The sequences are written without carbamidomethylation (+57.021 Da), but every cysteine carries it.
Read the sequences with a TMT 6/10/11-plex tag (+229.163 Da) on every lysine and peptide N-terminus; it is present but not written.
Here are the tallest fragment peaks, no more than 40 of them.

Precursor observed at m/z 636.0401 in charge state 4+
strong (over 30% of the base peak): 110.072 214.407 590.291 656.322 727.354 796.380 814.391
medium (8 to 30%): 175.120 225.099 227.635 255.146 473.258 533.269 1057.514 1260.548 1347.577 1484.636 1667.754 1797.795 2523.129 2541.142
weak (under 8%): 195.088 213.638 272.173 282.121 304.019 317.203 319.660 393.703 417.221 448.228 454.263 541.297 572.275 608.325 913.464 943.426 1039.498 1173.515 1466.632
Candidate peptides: {"SHSDASVGSHSSTESEHGSSSPR": "99%"}
Modified residues: only the fixed ones
Formula: C97[13C]4H158N33[15N]O43
Error: -0.5 ppm
Matched intensity: 88%
Cleavages seen: 16 of 22
From protein: Dynamin-binding protein (DNMBP, Q6XZF7)
Location: 1351-1373
Protein's organism: Homo sapiens
Observed mass: 2540.131 Da
Peak annotations: Imm-H at 110.072; y1 at 175.120; int HG at 195.088; int HS at 225.099; b2 2+ at 227.635; y2-NH3 at 255.146; y2 at 272.173; int GSH at 282.121; b1 at 317.203; b4-H2O 2+ at 319.660; b7-H2O 2+ at 448.228; b2 at 454.263; y5 at 533.269; b3 at 541.297; y6-H2O at 572.275; y6 at 590.291; b4 at 656.322; b5 at 727.354; b6-H2O at 796.380; b6 at 814.391; b7 at 913.464; y9 at 943.426; b9-H2O at 1039.498; b9 at 1057.514; y11 at 1173.515; y12 at 1260.548; y13 at 1347.577; y14-H2O at 1466.632; y14 at 1484.636; b15-H2O at 1667.754; precursor at 2541.142

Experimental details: Organism(s): Homo sapiens. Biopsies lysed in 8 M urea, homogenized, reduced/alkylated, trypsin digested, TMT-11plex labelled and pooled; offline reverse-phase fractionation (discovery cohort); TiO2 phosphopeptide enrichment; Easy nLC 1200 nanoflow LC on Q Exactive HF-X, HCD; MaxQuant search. Experimental condition: material: esophageal biopsy; multiplexed: Barrett's esophagus, paired adjacent normal and non-Barrett's control biopsies. enzyme=trypsin. Source instrument: Q Exactive HF-X. Processing: isotope clusters collapsed and converted to charge 1; other peaks left as measured.